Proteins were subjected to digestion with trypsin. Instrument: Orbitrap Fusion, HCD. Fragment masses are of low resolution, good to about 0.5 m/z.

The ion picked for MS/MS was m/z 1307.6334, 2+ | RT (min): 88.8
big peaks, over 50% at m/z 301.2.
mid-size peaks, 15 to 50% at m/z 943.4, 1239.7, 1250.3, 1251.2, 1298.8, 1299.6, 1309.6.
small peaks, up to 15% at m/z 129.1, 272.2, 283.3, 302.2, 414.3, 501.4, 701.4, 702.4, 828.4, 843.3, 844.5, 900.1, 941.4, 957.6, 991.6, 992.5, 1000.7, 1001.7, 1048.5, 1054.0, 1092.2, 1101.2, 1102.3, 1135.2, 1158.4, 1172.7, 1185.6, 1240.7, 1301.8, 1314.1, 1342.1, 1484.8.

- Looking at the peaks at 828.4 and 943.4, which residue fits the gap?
  Observed difference: 115.0. Matching residue: aspartate (D). Residue mass: 115.0.

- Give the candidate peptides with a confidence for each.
  DRPGTGEDDLEQATEALDSISLPGK 0.99

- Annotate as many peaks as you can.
  301.2 y(3)
414.3 y(4)
501.4 y(5)
701.4 y(7)
1000.7 y(10)
1301.8 y(13)
1250.3 y(24)++
272.2 b(2)
828.4 b(8)
943.4 b(9)
1185.6 b(11)
843.3 b(16)++
900.1 b(17)++
957.6 b(18)++
1101.2 b(21)++
129.1 y(1)-H2O
283.3 y(3)-H2O
1298.8 p-H2O++
702.4 y(7) isotope
1001.7 y(10) isotope

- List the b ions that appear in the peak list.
  b2, b8, b9, b11, b16, b17, b18 and b21.

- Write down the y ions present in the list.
  y3, y4, y5, y7, y10, y13 and y24.

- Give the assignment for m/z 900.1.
  m/z 900.1 represents b(17)++, namely the first 17 residues (DRPGTGEDDLEQATEAL), charge 2+.

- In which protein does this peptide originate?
  WD repeat-containing protein 81 (Wdr81, Q5ND34), residues 645 to 669.